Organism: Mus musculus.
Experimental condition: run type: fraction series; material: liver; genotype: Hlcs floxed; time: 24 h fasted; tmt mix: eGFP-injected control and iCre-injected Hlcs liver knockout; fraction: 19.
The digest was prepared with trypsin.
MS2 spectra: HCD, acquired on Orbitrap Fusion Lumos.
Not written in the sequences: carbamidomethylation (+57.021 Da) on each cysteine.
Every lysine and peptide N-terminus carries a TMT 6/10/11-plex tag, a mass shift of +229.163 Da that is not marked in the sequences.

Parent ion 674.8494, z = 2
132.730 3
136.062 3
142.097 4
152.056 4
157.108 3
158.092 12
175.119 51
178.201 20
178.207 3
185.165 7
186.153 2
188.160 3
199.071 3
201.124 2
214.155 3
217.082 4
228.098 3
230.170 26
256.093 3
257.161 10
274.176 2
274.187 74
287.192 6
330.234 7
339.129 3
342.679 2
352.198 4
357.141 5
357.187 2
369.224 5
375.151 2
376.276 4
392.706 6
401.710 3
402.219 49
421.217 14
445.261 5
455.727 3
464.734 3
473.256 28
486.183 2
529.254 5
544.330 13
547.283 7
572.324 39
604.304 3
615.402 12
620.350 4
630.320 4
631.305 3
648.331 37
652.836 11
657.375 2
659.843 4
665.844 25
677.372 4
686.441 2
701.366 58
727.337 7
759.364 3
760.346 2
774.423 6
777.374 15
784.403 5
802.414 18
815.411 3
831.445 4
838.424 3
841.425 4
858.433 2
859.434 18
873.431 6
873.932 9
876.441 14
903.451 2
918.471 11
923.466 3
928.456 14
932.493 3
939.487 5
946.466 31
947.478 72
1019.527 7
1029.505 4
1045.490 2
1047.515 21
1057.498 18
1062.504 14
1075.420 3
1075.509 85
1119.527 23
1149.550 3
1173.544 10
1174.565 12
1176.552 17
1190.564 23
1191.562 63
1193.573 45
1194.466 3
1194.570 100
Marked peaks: {"y1": 175.119, "y2": 274.187, "y5": 547.283, "y6": 648.331, "y7": 777.374, "y8": 876.441, "y9": 947.478, "y10": 1062.504, "b1": 287.192, "b2": 402.219, "b3": 473.256, "b4": 572.324, "b5": 701.366, "b6": 802.414, "b7": 859.434, "b8": 946.466, "b9": 1075.509, "y1-H2O": 157.108, "y1-NH3": 158.092, "y2-NH3": 257.161, "y6-H2O": 630.320, "y6-NH3": 631.305, "y7-H2O": 759.364, "y7-NH3": 760.346, "y8-H2O": 858.433, "b6-H2O": 784.403, "b7-H2O": 841.425, "b8-H2O": 928.456, "b9-H2O": 1057.498, "a3": 445.261, "a4": 544.330, "a6": 774.423, "a7": 831.445, "a8": 918.471, "a9": 1047.515, "prec-H2O^2": 665.844, "int(SE-H2O)": 199.071, "int(SE)": 217.082, "int(ETGS)": 375.151, "tag ion": 230.170}
Candidates, best first:
#1 GDAVETGSEVR	99%
Precursor mass error: +0.7 ppm
Bonds covered: 10 of 10
Protein match: A-kinase anchoring protein 17A (Akap17a, A0AAA9WW07)
Position in protein: 604-614
Organism: Mus musculus
Residues the ladder does not order: none